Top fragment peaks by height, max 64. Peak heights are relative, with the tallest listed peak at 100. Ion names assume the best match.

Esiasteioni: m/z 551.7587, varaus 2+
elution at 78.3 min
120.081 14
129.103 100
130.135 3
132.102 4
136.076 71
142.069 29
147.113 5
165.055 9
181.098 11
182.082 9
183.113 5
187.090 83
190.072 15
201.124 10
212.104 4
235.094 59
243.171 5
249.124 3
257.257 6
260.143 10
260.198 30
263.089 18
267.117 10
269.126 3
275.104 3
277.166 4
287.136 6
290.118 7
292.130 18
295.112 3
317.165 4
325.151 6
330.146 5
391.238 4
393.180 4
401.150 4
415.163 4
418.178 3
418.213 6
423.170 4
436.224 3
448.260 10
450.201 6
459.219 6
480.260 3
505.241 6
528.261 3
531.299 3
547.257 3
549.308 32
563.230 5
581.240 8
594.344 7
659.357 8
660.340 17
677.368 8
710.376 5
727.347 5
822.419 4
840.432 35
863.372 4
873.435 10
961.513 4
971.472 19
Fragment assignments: 132.102 -> y1 +I, 260.198 -> y2 +K, 391.238 -> y3 +M, 448.260 -> y4 +G, 549.308 -> y5 +T, 677.368 -> y6 +Q, 840.432 -> y7 +Y, 971.472 -> y8 +M, 263.089 -> b2 +MM, 243.171 -> y2-NH3, 531.299 -> y5-H2O, 659.357 -> y6-H2O, 660.340 -> y6-NH3, 822.419 -> y7-H2O, 235.094 -> a2, 260.143 -> internal MK, 267.117 -> internal MY-CO, 269.126 -> internal QTG-H2O, 287.136 -> internal QTG, 290.118 -> internal TGM, 292.130 -> internal YQ, 295.112 -> internal MY, 317.165 -> internal GMK, 393.180 -> internal YQT, 418.178 -> internal QTGM, 418.213 -> internal TGMK, 423.170 -> internal MYQ, 450.201 -> internal YQTG, 136.076 -> imm. Y
What it could be: {"MMYQTGMKI": 0.99}
Molecular formula: C47H79N11O13S3
Calculated mass: 1101.5021 Da
Precursor error: +0.7 ppm
Share of listed intensity explained: 51%
Bond coverage: 8 of 8
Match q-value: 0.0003
From protein: Protein sel-1 homolog 1 (SEL1L, Q9UBV2)
Species: Homo sapiens
Neutral mass: 1101.503 Da
Order not fixed by the main ion series: none

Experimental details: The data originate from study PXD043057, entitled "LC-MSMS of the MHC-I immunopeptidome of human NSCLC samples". The sample was taken from Homo sapiens. Recorded for this sample: material: lung tumor tissue; clinical group: non-small cell lung carcinoma; extract: MHC class I immunoprecipitation (W6/32), eluted peptides. The peptides were measured without protease digestion. Instrument of acquisition: orbitrap.